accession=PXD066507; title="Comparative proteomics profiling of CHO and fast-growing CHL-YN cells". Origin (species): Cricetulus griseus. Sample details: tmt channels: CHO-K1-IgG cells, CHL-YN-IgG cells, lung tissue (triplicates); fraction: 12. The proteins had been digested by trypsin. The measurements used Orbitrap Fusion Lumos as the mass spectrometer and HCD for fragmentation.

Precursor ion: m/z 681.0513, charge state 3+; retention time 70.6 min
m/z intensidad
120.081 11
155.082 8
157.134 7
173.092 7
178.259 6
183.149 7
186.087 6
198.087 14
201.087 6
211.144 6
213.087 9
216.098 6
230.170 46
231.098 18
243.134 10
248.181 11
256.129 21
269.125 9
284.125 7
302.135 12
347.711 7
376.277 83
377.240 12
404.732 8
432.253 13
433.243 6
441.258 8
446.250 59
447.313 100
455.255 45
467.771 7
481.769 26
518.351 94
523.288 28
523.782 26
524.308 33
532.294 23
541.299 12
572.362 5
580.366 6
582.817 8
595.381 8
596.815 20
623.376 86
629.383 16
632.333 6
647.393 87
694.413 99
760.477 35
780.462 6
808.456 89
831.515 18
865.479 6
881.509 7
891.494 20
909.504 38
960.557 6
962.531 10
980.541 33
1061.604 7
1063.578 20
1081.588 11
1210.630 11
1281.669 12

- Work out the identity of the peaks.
  120.081 [immonium F], 155.082 [TA-H2O internal], 173.092 [TA internal], 186.087 [AN internal], 198.087 [NT-H2O internal], 201.087 [EA internal], 213.087 [TE-H2O internal], 216.098 [NT internal], 230.170 [tag ion], 231.098 [TE internal], 243.134 [LE internal], 284.125 [ATE-H2O internal], 302.135 [ATE internal], 376.277 [y1], 377.240 [b1], 447.313 [y2], 518.351 [y3], 524.308 [b2], 595.381 [a3], 623.376 [b3], 629.383 [y4-H2O], 647.393 [y4], 694.413 [b4], 760.477 [y5], 780.462 [a5], 808.456 [b5], 831.515 [y6], 881.509 [a6], 891.494 [b6-H2O], 909.504 [b6], 960.557 [y7], 962.531 [b7-H2O], 980.541 [b7], 1061.604 [y8], 1063.578 [b8-H2O], 1081.588 [b8], 1210.630 [b9], 1281.669 [b10]

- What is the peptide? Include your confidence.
  (+229.16)-FFVANTATEALEAAK(+229.16)
Est. probability: 0.99

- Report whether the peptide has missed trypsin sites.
  It has none.